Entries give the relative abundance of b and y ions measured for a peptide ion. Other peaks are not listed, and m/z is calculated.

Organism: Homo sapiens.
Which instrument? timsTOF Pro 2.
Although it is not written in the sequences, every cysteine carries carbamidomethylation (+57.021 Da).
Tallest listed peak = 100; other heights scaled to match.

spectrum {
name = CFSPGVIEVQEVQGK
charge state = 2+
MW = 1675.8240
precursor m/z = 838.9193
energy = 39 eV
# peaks
mz 395.138 abund 100 b3
mz 431.261 abund 57 y4
mz 1282.700 abund 55 y12
mz 308.106 abund 49 b2
mz 648.281 abund 43 b6
mz 1185.647 abund 35 y11
mz 1029.557 abund 33 y9
mz 560.304 abund 31 y5
mz 1369.732 abund 29 y13
mz 332.193 abund 24 y3
mz 549.213 abund 19 b5
mz 890.408 abund 9 b8
mz 688.362 abund 8 y6
mz 787.431 abund 8 y7
mz 916.473 abund 8 y8
mz 1128.626 abund 8 y10
mz 1473.704 abund 8 b13
}

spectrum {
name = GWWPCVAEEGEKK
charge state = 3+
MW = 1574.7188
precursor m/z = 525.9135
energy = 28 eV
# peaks
mz 573.777 abund 100 y10^2
mz 404.250 abund 77 y3
mz 590.314 abund 75 y5
mz 889.463 abund 60 y8
mz 445.235 abund 57 y8^2
mz 790.394 abund 50 y7
mz 1146.546 abund 47 y10
mz 461.272 abund 40 y4
mz 525.250 abund 38 y9^2
mz 1049.493 abund 34 y9
mz 275.208 abund 27 y2
mz 666.816 abund 27 y11^2
mz 719.357 abund 26 y6
mz 857.376 abund 24 b7
mz 527.240 abund 11 b4
}

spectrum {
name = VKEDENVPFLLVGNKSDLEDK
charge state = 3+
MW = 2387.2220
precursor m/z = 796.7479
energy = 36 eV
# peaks
mz 552.780 abund 100 y10^2
mz 692.380 abund 69 b12^2
mz 609.322 abund 66 y11^2
mz 1005.485 abund 64 y9
mz 1081.037 abund 59 y19^2
mz 262.140 abund 47 y2
mz 228.171 abund 45 b2
mz 472.240 abund 45 b4
mz 787.925 abund 43 y14^2
mz 407.701 abund 34 b7^2
mz 715.326 abund 33 b6
mz 1016.515 abund 31 y18^2
mz 1121.566 abund 31 b20^2
mz 1104.553 abund 29 y10
mz 391.182 abund 28 y3
mz 814.394 abund 27 b7
mz 1284.683 abund 25 b11
mz 357.213 abund 23 b3
mz 503.246 abund 22 y9^2
mz 504.266 abund 22 y4
mz 642.845 abund 21 b11^2
mz 586.303 abund 18 b10^2
mz 959.002 abund 18 y17^2
mz 948.463 abund 17 y8
mz 619.293 abund 17 y5
mz 894.481 abund 17 y16^2
mz 1330.721 abund 17 y12
mz 1058.515 abund 15 b9
mz 1171.599 abund 15 b10
mz 837.459 abund 8 y15^2
mz 1574.842 abund 8 y14
mz 706.325 abund 7 y6
mz 601.283 abund 6 b5
mz 834.420 abund 6 y7
mz 1217.637 abund 6 y11
}

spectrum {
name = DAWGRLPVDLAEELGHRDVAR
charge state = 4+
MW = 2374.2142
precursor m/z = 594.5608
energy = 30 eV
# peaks
mz 462.262 abund 100 y8^2
mz 740.879 abund 91 y13^2
mz 626.823 abund 85 y11^2
mz 373.151 abund 78 b3
mz 526.783 abund 69 y9^2
mz 838.939 abund 59 y15^2
mz 350.182 abund 56 b6^2
mz 1010.505 abund 56 b9
mz 345.224 abund 54 y3
mz 591.305 abund 48 y10^2
mz 683.365 abund 42 y12^2
mz 405.720 abund 40 y7^2
mz 699.357 abund 24 b6
mz 586.273 abund 14 b5
}